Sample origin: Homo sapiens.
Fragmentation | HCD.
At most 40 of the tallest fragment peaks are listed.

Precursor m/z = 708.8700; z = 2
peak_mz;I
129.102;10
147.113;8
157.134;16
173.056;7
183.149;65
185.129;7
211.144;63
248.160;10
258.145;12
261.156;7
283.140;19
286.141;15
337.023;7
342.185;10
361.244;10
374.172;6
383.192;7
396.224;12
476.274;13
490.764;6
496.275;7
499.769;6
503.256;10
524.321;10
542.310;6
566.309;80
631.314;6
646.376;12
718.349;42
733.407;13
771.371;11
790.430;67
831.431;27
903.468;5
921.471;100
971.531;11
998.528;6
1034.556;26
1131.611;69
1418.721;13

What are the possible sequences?
DGLPLMGSGIDLTK
Est. probability: 90%
Other candidates: none found

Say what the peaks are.
147.113: y1, 248.160: y2, 361.244: y3, 476.274: y4, 646.376: y6, 733.407: y7, 790.430: y8, 921.471: y9, 1034.556: y10, 1131.611: y11, 566.309: y11^2+, 173.056: b2, 286.141: b3, 383.192: b4, 496.275: b5, 771.371: b8, 129.102: y1-H2O, 903.468: y9-H2O, 258.145: a3, 183.149: internal-LP-CO, 211.144: internal-LP, 342.185: internal-PLM

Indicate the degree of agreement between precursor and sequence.
The error is -5.3 ppm relative to the theoretical m/z of 708.8738.

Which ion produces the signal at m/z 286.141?
Identity of m/z 286.141: b3 - the first 3 residues (DGL), charge 1+.